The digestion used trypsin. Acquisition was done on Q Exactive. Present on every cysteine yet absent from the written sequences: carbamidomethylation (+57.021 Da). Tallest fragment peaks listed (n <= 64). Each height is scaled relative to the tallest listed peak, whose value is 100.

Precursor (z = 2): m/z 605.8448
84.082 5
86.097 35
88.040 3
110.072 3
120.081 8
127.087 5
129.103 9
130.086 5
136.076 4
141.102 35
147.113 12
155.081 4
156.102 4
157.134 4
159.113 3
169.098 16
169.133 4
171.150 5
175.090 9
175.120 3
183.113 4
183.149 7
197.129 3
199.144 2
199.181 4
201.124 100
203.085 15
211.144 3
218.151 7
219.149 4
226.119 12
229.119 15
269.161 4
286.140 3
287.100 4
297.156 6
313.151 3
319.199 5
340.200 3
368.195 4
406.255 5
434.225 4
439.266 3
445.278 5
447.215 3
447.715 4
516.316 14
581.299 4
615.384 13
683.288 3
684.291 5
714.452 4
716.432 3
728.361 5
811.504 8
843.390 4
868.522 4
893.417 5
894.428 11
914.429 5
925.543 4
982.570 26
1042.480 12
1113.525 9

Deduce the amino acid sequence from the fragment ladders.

Taking the precursor at m/z 605.8448 with its charge of 2+, we get a neutral mass of 1209.675 Da.

y ladder (C-terminus first), start = water + proton (19.018):
y1 147.113: +128.095 = K
y2 218.151: +71.038 = A
y4 445.278: +227.127 = perhaps A + R, or L/I + N, or Q + V (order unknown)
y5 516.316: +71.038 = A
y6 615.384: +99.068 = V
y7 714.452: +99.068 = V
y8 811.504: +97.052 = P
y9 868.522: +57.018 = G
y10 925.543: +57.021 = G
y11 982.570: +57.027 = G
MH+ - last y ion: 228.11 = perhaps D + L/I, or E + V, or M + P (order unknown)

b ladder, read from the N-terminal end, beginning with a proton (1.007):
b2 229.119: +228.112 = perhaps D + L/I, or E + V, or M + P (order unknown)
b3 286.140: +57.021 = G

Sequence with mass gaps: (228.112 Da)GGGPVVA(227.127 Da)AK.

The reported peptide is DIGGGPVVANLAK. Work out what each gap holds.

228.112 Da is DI, whose residues add up to 228.111.
227.127 Da is NL, whose residues add up to 227.127.
Calculated mass 1209.672 Da; observed 1209.675 Da.

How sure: almost certain, 99%
Identified fragments:
mz,ion
84.082,imm(K-17)
86.097,imm(L/I)
88.040,a1
127.087,int. GP-28
129.103,y1-18
130.086,y1-17
147.113,y1
155.081,int. GP
169.133,int. PV-28
171.150,int. VV-28
197.129,int. PV
199.144,int. VV
201.124,a2
218.151,y2
229.119,b2
286.140,b3
406.255,y8^2
445.278,y4
516.316,y5
615.384,y6
714.452,y7
811.504,y8
868.522,y9
925.543,y10
982.570,y11